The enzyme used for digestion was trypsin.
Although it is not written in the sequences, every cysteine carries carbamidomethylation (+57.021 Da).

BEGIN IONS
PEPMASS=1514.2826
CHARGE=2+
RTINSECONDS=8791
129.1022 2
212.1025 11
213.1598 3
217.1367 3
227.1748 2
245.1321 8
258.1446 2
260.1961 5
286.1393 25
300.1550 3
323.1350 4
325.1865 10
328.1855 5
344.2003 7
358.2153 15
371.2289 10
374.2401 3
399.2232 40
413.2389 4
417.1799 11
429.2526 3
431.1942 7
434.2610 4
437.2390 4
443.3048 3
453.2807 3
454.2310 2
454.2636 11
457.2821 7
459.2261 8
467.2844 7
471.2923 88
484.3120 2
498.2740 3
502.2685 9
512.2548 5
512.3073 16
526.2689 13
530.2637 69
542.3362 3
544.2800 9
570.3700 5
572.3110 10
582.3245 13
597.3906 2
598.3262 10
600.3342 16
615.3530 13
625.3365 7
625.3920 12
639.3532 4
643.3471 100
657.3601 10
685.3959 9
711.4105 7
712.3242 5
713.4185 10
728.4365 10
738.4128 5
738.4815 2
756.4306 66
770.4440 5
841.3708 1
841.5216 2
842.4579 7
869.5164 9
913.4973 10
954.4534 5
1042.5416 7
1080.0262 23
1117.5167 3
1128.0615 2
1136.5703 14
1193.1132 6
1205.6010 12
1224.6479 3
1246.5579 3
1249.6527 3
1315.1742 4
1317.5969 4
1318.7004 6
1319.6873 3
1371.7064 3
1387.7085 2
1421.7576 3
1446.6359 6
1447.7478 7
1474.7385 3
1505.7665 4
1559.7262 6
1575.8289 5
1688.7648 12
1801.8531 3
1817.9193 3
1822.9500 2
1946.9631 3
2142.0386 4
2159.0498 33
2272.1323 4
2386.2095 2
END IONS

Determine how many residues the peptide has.
26 residues.

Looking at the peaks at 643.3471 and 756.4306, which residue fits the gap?
gap=113.0835; residue=leucine or isoleucine (L/I); residue mass=113.0841

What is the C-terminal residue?
Lysine (K).

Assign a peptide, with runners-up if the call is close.
* ADVIMILLPDENQKEIYEAEIEPNLK	99%

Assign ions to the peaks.
260.1961 [y2], 374.2401 [y3], 471.2923 [y4], 600.3342 [y5], 713.4185 [y6], 842.4579 [y7], 913.4973 [y8], 1042.5416 [y9], 1205.6010 [y10], 1575.8289 [y13], 1817.9193 [y15], 1946.9631 [y16], 2159.0498 [y18], 1080.0262 [y18^2], 2272.1323 [y19], 1136.5703 [y19^2], 1193.1132 [y20^2], 1249.6527 [y21^2], 1315.1742 [y22^2], 1371.7064 [y23^2], 286.1393 [b3], 399.2232 [b4], 530.2637 [b5], 643.3471 [b6], 756.4306 [b7], 869.5164 [b8], 1822.9500 [b16], 129.1022 [y1-H2O], 453.2807 [y4-H2O], 454.2636 [y4-NH3], 582.3245 [y5-H2O], 2142.0386 [y18-NH3], 1128.0615 [y19-NH3^2], 512.2548 [b5-H2O], 625.3365 [b6-H2O], 258.1446 [a3], 371.2289 [a4], 502.2685 [a5], 615.3530 [a6], 728.4365 [a7], 841.5216 [a8], 1505.7665 [prec-NH3^2], 212.1025 [int. PN], 213.1598 [int. VI], 217.1367 [int. IM-CO], 227.1748 [int. IL], 245.1321 [int. IM], 325.1865 [int. PNL], 328.1855 [int. DVI], 344.2003 [int. VIM], 358.2153 [int. IMI], 454.2310 [int. IEPN], 457.2821 [int. VIMI], 459.2261 [int. DVIM], 712.3242 [int. PDENQK]

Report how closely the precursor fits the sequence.
The calculated m/z comes out at 1514.2834, for an error of -0.5 ppm.